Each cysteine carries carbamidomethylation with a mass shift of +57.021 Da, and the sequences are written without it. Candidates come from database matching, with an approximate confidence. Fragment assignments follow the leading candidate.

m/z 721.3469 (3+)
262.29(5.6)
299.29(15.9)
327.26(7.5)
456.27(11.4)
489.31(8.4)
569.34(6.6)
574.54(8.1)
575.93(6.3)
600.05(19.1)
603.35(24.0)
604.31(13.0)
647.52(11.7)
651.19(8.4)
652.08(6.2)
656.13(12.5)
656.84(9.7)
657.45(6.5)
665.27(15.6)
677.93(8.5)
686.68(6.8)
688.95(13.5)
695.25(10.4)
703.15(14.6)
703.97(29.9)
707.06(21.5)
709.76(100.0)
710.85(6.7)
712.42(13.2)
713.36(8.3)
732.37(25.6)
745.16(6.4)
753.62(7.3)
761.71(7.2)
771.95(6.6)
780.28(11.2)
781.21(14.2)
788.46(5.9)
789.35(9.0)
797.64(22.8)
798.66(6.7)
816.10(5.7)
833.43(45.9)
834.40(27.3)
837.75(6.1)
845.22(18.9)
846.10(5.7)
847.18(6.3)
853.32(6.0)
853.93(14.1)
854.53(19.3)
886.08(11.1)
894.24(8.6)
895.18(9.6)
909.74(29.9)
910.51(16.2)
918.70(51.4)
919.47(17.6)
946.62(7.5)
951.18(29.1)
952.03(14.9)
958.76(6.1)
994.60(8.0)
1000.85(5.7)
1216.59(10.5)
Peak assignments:
ion	m/z
y2	262.29
a2	299.29
b2	327.26
b3	456.27
y4	489.31
b4	569.34
y5	603.35
b5 or b11-H2O^2+	656.13
b11^2+	665.27
b12-H2O^2+	707.06
y6	732.37
b13^2+	780.28
y14-H2O^2+	788.46
y14^2+	797.64
y7	833.43
y7 isotope	834.40
y15^2+	853.93
y16^2+	918.70
y8	946.62
b16^2+	951.18
b17^2+	994.60
b10	1216.59
Best hit: YYEISEKDSTLTENNISR
Probability: 99%
Modified residues: none
Elemental formula: C92H144N24O36
Explained intensity: 42%
Backbone bonds with an ion: 10 of 17
Stretches of unproven order: S5-T10, N15-I16

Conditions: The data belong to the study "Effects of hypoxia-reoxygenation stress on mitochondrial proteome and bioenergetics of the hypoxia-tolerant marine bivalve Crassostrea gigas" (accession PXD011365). Sample origin: Magallana gigas. Recorded for this sample: material: gill mitochondria; extract: phosphoprotein-enriched mitochondrial proteins. Digest: trypsin. The fragment scans are low resolution (about ±0.5 m/z).